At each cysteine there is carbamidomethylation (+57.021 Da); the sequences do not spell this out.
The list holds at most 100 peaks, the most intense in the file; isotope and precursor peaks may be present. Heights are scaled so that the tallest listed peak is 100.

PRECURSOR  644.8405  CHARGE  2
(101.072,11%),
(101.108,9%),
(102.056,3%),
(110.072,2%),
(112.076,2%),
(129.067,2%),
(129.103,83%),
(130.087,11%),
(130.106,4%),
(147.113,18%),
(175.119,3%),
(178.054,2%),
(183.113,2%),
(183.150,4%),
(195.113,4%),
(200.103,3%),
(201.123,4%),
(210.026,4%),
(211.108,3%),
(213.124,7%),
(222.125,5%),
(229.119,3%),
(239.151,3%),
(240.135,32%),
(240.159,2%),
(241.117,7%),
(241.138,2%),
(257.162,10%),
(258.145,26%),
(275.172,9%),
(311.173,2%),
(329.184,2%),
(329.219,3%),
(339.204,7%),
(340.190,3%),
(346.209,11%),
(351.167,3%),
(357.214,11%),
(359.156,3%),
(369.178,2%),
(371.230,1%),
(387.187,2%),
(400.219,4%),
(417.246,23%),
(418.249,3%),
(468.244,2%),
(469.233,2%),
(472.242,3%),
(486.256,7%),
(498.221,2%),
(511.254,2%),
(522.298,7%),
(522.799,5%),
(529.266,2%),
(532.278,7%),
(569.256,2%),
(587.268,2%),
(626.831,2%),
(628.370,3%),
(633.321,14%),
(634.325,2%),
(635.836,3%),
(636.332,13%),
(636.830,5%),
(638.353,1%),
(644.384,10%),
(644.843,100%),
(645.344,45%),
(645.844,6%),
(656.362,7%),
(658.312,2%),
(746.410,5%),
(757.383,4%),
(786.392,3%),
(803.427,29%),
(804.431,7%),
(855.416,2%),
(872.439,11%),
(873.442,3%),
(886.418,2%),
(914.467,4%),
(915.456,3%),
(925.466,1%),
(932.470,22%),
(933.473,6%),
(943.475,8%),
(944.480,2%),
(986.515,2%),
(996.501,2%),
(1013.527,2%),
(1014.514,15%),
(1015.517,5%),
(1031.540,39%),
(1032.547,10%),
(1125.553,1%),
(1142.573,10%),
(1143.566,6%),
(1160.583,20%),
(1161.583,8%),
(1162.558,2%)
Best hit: KEVEGLTDAAQK (0.99)
Calculated mass: 1287.6670 Da
Error: -0.5 ppm
Intensity explained: 88%
Bonds covered: 11 of 11
Protein match: protein disulfide-isomerase (FUG_LOCUS122192, A0A2H3HTR9)
Protein positions: 292-303
Protein's organism: Gibberella zeae
Residues whose order the peaks leave open: none
Fragment annotation: 147.113 -> y1 | 275.172 -> y2 | 346.209 -> y3 | 417.246 -> y4 | 532.278 -> y5 | 633.321 -> y6 | 746.410 -> y7 | 803.427 -> y8 | 932.470 -> y9 | 1031.540 -> y10 | 1160.583 -> y11 | 258.145 -> b2 | 357.214 -> b3 | 486.256 -> b4 | 656.362 -> b6 | 872.439 -> b8 | 943.475 -> b9 | 472.242 -> b9++ | 1014.514 -> b10 | 1142.573 -> b11 | 129.103 -> y1-H2O | 130.087 -> y1-NH3 | 257.162 -> y2-H2O | 329.184 -> y3-NH3 | 400.219 -> y4-NH3 | 914.467 -> y9-H2O | 1013.527 -> y10-H2O | 240.135 -> b2-H2O | 241.117 -> b2-NH3 | 339.204 -> b3-H2O | 340.190 -> b3-NH3 | 468.244 -> b4-H2O | 469.233 -> b4-NH3 | 638.353 -> b6-H2O | 855.416 -> b8-NH3 | 925.466 -> b9-H2O | 996.501 -> b10-H2O | 1125.553 -> b11-NH3 | 101.108 -> a1 | 329.219 -> a3 | 628.370 -> a6 | 986.515 -> a10 | 635.836 -> precursor-H2O++ | 636.332 -> precursor-NH3++ | 644.843 -> precursor++ | 200.103 -> int AQ | 201.123 -> int EV-CO | 211.108 -> int EV-H2O | 229.119 -> int EV | 359.156 -> int TDAA | 387.187 -> int GLTD | 101.072 -> imm Q | 102.056 -> imm E | 130.106 -> y1-H2O iso1 | 241.138 -> b2-H2O iso1 | 418.249 -> y4 iso1 | 634.325 -> y6 iso1 | 636.830 -> precursor-NH3++ iso1 | 645.344 -> precursor++ iso1 | 645.844 -> precursor++ iso2 | 804.431 -> y8 iso1 | 873.442 -> b8 iso1 | 933.473 -> y9 iso1 | 944.480 -> b9 iso1 | 1015.517 -> b10 iso1 | 1032.547 -> y10 iso1 | 1161.583 -> y11 iso1

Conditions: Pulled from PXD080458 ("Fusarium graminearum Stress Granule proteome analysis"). Source species: Fusarium graminearum. Recorded for this sample: extract: stress granule-enriched fraction. Digest: trypsin. Data acquired on Q Exactive.